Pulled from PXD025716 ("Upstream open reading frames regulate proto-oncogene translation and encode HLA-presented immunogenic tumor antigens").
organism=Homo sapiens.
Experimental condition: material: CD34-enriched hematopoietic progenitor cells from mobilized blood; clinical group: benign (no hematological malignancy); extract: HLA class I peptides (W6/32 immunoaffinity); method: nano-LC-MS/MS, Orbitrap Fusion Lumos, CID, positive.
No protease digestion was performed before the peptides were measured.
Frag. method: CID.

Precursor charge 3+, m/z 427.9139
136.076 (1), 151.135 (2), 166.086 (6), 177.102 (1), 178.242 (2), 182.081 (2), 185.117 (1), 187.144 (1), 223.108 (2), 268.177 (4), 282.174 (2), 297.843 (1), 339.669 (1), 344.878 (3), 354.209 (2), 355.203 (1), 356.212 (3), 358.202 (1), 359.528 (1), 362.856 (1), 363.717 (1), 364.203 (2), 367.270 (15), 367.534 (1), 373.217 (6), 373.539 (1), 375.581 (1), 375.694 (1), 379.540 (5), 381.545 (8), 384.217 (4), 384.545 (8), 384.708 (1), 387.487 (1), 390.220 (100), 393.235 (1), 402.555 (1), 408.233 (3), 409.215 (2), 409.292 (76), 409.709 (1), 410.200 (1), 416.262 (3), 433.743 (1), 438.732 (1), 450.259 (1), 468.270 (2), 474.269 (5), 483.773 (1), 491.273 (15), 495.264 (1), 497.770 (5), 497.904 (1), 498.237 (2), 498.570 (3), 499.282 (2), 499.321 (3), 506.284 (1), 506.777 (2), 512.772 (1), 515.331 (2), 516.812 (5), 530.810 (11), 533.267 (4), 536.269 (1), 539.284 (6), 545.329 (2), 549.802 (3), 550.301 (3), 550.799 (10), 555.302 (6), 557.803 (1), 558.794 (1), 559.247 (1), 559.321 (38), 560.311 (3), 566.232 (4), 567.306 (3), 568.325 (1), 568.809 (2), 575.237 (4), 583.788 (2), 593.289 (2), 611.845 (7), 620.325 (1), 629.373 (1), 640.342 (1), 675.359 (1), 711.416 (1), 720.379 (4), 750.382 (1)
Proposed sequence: RRWGPNVQRL [90%]
Chemical formula: C56H92N22O13
Calculated mass: 1280.7214 Da
Matched intensity: 5%
Bonds covered: 5 of 9
From protein: Protein Jumonji (JARID2, Q92833)
Taxon: Homo sapiens
Precursor neutral mass: 1280.720 Da
Order taken from the database: R1-G4, R9-L10
Ions assigned:
416.26	y3+
515.33	y4+
629.37	y5+
363.72	y6++
433.74	b7++
497.77	b8++
355.20	y6-NH3++
539.28	b4-NH3+
750.38	b6-NH3+
375.69	b6-NH3++
567.31	b9-NH3++